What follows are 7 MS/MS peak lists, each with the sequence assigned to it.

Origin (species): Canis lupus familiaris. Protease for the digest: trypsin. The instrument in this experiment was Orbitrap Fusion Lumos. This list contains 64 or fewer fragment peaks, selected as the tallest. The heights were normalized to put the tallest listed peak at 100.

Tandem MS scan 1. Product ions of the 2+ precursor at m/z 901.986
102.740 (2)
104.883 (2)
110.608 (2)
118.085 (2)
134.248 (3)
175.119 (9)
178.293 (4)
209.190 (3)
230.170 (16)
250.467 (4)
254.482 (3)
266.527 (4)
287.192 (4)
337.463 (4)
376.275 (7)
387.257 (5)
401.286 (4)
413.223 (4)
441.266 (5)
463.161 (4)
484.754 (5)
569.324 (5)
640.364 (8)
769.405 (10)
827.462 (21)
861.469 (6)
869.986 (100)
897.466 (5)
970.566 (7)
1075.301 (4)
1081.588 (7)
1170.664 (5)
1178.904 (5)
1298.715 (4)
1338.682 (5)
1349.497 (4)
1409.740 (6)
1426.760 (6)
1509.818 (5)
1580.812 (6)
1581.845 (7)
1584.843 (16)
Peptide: [TMT6plex]-M[Oxidation]QQAEQALQELLR 90%
Cleavages seen: 5 of 12; Neutral mass: 1801.957 Da
Fragment annotation: precursor-CH4SO 2+ 869.986, cleaved tag 230.170, b5-CH4SO 769.405, y1 175.119, b4-CH4SO 640.364, y8 970.566, b8-CH4SO 1081.588, y12 1426.760, y12-NH3 1409.740, b6-CH4SO 897.466, b10-CH4SO 1338.682, b2-CH4SO 441.266, b3-CH4SO 569.324, y11 1298.715, y3 401.286

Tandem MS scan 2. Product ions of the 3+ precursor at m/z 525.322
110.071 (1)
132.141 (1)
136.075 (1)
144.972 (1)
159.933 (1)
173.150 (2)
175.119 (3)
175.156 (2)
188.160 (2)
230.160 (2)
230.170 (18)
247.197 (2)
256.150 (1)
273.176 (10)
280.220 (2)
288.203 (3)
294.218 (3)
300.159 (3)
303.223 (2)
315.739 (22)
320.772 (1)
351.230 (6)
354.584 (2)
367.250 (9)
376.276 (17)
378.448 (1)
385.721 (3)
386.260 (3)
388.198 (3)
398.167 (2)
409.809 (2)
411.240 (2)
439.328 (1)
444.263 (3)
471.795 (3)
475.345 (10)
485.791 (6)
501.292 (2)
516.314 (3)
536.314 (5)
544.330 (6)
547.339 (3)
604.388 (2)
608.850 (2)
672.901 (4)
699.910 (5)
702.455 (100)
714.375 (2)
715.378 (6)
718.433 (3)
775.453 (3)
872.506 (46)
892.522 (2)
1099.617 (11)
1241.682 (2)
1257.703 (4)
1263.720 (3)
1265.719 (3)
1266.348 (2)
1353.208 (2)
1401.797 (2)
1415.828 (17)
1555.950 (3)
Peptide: [TMT6plex]-K[TMT6plex]DPGNEVK[TMT6plex] 99%
Cleavages seen: 7 of 7; Organism: Canis lupus; Neutral mass: 1572.944 Da
Fragment annotation: b2 702.455, y6 872.506, cleaved tag 230.170, y1 376.276, b6 1099.617, y2 475.345, b5 2+ 485.791, b1 2+ 294.218, y5 775.453, y4 718.433, y3 604.388, PGNE internal 398.167

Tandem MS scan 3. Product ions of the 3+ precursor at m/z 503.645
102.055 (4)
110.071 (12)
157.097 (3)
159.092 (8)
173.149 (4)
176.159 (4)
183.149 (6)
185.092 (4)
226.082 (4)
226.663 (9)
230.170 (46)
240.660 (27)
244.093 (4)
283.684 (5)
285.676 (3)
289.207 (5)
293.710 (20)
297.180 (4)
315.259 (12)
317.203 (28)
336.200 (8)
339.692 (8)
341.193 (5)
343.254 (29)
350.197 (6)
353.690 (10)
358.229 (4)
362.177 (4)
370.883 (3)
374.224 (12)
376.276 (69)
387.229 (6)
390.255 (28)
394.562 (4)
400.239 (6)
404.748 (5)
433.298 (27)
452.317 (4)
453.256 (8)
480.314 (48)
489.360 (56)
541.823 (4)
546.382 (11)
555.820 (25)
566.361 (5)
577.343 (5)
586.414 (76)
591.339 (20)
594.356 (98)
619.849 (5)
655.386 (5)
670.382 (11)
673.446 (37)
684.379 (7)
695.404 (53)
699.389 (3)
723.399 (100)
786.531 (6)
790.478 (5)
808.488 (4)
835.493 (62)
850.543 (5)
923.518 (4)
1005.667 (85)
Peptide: [TMT6plex]-IHNELSPLK[TMT6plex] 99%
Cleavages seen: 8 of 8; Organism: Canis lupus; Neutral mass: 1507.913 Da
Fragment annotation: b4 723.399, b3 594.356, y3 586.414, y1 376.276, y2 489.360, a4 695.404, b2 480.314, cleaved tag 230.170, y4 673.446, b1 343.254, b2 2+ 240.660, y3 2+ 293.710, immonium H 110.071, a1 315.259, b4-NH3 2+ 353.690, b6-H2O 2+ 453.256, y5 786.531, a3 566.361, SP internal 185.092, NE internal 244.093, a2 452.317, b6 923.518, immonium E 102.055, NE-H2O internal 226.082, SP-CO internal 157.097

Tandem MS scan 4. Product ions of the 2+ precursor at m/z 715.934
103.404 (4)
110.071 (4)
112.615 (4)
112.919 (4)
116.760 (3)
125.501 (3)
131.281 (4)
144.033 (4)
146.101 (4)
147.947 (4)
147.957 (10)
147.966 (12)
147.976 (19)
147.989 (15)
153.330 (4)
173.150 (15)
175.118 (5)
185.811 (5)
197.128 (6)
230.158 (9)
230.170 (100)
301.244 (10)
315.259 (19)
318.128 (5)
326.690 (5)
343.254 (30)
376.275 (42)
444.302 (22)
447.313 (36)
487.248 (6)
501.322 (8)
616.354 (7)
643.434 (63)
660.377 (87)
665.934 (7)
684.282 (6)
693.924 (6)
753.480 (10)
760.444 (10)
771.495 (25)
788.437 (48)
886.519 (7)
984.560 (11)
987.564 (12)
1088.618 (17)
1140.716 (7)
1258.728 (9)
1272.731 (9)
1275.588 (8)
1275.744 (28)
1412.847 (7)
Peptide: [TMT6plex]-LTTDQPVAK[TMT6plex] 99%
Cleavages seen: 7 of 8; Organism: Canis lupus; Neutral mass: 1429.853 Da
Fragment annotation: cleaved tag 230.170, b4 660.377, y4 643.434, b5 788.437, y1 376.275, y2 447.313, b1 343.254, y5 771.495, b2 444.302, a1 315.259, y8 1088.618, y7 987.564, b7 984.560, a5 760.444, y6 886.519, PV internal 197.128, TTD internal 318.128

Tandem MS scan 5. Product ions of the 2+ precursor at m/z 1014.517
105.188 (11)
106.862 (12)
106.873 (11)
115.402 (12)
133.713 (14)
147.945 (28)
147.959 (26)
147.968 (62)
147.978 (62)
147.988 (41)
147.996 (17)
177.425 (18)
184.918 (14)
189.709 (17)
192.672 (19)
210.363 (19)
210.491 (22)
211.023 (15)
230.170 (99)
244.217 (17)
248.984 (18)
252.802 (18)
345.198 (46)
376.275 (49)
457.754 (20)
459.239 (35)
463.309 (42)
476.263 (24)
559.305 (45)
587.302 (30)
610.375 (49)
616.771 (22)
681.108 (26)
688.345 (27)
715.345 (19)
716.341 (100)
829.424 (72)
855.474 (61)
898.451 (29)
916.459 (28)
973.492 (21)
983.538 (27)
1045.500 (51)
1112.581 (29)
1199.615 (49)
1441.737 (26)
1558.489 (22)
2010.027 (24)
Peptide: [TMT6plex]-DNQELSEQGTSFSK[TMT6plex] 99%
Cleavages seen: 11 of 13; Organism: Canis lupus; Neutral mass: 2027.019 Da
Fragment annotation: b4 716.341, cleaved tag 230.170, b5 829.424, y6 855.474, b7 1045.500, y3 610.375, y1 376.275, y9 1199.615, b1 345.198, a3 559.305, y2 463.309, b2 459.239, b3 587.302, y8 1112.581, b6-H2O 898.451, b6 916.459, y7 983.538, a4 688.345, y11 1441.737

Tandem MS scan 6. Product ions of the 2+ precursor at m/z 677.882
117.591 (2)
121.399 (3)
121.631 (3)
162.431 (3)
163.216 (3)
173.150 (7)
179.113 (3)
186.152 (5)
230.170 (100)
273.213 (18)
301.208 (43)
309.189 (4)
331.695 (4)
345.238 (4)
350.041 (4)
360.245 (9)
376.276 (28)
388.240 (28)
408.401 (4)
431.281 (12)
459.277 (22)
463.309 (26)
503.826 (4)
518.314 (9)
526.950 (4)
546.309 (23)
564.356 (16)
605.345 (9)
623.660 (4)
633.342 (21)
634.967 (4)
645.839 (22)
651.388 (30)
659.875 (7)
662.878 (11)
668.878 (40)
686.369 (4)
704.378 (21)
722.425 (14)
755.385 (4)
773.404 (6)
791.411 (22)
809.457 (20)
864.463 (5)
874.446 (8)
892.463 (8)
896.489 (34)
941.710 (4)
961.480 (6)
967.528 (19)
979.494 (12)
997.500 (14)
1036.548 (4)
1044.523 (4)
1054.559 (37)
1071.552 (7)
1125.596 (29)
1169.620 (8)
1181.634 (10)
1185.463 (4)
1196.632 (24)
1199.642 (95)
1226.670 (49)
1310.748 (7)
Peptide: [TMT6plex]-ASASSASTSK[TMT6plex] 99%
Cleavages seen: 9 of 9; Organism: Canis lupus; Neutral mass: 1353.749 Da
Fragment annotation: cleaved tag 230.170, b1 301.208, precursor-H2O 2+ 668.878, y9 1054.559, y7 896.489, y4 651.388, b2 388.240, y1 376.276, y2 463.309, b4 546.309, b7 791.411, b3 459.277, b6 704.378, b5 633.342, y6 809.457, y8 967.528, a1 273.213, y3 564.356, y5 722.425, b9 979.494, a3 431.281, a2 360.245, a5 605.345, a4 518.314, b8-H2O 874.446, b8 892.463, b9-H2O 961.480, b7-H2O 773.404, a8 864.463, y9-H2O 1036.548, b6-H2O 686.369

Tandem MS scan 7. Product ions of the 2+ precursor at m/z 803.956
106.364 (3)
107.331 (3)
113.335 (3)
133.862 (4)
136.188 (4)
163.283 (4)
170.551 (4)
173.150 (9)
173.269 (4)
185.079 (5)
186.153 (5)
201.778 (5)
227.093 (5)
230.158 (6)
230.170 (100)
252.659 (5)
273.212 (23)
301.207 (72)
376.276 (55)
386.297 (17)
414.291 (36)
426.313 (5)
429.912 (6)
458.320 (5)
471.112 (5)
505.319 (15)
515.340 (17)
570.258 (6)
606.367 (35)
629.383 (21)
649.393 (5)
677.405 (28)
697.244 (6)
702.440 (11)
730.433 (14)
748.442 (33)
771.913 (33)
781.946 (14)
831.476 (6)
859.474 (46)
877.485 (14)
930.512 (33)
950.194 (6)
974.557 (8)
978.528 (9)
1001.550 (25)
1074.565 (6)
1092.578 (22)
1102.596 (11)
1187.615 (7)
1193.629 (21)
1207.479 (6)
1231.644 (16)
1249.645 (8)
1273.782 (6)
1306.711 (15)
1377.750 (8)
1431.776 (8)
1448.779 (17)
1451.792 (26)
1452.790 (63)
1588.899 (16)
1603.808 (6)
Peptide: [TMT6plex]-ALTNTEAATEK[TMT6plex] 99%
Cleavages seen: 10 of 10; Neutral mass: 1605.897 Da
Fragment annotation: cleaved tag 230.170, b1 301.207, y1 376.276, b6 859.474, b2 414.291, y3 606.367, b7 930.512, y5 748.442, y4 677.405, b8 1001.550, a1 273.212, y8 1092.578, b4 629.383, y9 1193.629, a2 386.297, b3 515.340, b10 1231.644, y2 505.319, y10 1306.711, y6 877.485, b5 730.433, a5 702.440, b9 1102.596, y7 978.528, a6 831.476, y8-H2O 1074.565